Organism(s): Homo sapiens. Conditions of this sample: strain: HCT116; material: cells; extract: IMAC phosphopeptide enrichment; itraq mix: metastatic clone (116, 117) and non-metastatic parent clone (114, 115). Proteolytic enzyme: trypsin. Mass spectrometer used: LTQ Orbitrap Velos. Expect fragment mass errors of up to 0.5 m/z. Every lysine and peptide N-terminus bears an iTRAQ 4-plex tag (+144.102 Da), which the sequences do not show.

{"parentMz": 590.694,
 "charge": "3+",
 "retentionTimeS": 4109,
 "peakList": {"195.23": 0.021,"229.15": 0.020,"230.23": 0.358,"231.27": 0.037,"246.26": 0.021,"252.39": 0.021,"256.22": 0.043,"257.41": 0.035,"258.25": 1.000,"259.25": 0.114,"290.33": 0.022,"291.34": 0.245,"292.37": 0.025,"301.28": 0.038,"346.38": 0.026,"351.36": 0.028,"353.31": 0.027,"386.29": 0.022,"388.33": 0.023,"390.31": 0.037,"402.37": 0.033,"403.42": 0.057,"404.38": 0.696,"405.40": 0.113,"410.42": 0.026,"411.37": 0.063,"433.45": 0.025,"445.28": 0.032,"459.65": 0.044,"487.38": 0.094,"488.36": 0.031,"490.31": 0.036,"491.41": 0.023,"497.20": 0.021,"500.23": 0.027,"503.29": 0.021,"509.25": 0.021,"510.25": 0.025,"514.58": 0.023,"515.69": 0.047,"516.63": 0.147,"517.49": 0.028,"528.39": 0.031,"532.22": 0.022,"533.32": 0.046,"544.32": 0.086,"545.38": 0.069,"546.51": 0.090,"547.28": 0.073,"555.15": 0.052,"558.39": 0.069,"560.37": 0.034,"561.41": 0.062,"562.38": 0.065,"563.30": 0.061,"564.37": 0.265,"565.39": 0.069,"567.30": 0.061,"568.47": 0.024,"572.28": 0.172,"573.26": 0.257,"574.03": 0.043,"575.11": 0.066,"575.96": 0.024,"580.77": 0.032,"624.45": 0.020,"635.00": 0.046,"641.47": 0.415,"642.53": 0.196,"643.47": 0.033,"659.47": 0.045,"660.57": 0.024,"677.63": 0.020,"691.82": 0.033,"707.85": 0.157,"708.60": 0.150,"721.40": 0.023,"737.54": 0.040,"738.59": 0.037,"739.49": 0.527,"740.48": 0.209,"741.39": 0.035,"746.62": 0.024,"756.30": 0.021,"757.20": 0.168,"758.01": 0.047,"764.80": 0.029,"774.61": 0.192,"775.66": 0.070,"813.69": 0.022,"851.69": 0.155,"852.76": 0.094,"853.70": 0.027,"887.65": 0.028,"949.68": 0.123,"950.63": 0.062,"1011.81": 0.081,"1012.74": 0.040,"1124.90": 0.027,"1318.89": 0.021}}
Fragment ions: 291.34 = y1+ +K, 404.38 = y2+ +L, 739.49 = y5+ +PGT[Phospho], 949.68 = y7+ +PL, 1318.89 = y9+ +PK, 757.20 = y11++ +PP, 258.25 = b1+ +L, 516.63 = b7++, 487.38 = y3-H3PO4+, 544.32 = y4-H3PO4+, 624.45 = y4-H2O+, 641.47 = y5-H3PO4+, 851.69 = y7-H3PO4+, 635.00 = b10-H3PO4++, 230.23 = a1+, 405.40 = y2+ isotope, 488.36 = y3-H3PO4+ isotope, 852.76 = y7-H3PO4+ isotope, 950.63 = y7+ isotope
Putative peptide: LPPPKPLPGT[Phospho]LK (firm)
Modifications: phosphorylation on T10
Share of listed intensity explained: 50%
Bonds covered: 6 of 11
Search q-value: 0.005
From protein: Disintegrin and metalloproteinase domain-containing protein 10 (ADAM10, O14672)
Residues: 710-721
Organism: Homo sapiens
Measured neutral mass: 1769.060 Da
Order taken from the database: P4-K5, P6-L7, P8-T10